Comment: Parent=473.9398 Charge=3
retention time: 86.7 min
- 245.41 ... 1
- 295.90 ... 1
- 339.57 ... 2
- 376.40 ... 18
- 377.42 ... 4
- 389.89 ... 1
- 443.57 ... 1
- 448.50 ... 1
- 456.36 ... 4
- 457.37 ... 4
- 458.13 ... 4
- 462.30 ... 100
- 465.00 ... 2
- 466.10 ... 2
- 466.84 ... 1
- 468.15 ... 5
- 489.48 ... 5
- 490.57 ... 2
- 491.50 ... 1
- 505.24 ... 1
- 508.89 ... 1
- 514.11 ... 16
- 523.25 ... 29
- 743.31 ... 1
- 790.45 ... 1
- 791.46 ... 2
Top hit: SHLEYLSTLK[+229.1629] [99%]
Formula: C62[13C]4H107N14[15N]O19 | Monoisotopic mass: 1418.7972 Da | Mass error: +0.2 ppm | Bond coverage: 2 of 9 | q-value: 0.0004 | Species: Mus musculus | Measured neutral mass: 1418.798 Da
Peak labels:
376.40,y1
377.42,y1 M+1
457.37,b8-H2O²⁺
466.10,b8²⁺
489.48,y2
490.57,y2 M+1
514.11,b9-H2O²⁺ or b9-NH3²⁺
523.25,b9²⁺

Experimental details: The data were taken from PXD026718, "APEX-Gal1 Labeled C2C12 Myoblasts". The specimen is from Mus musculus. The sample: strain: C2C12; material: myoblast cells; treatment: APEX-galectin-1 proximity labeling; extract: streptavidin enrichment of biotinylated proteins. Proteolytic enzyme: trypsin. Instrument and fragmentation method: Orbitrap Fusion, CID. Fragment masses are of low resolution, good to about 0.5 m/z.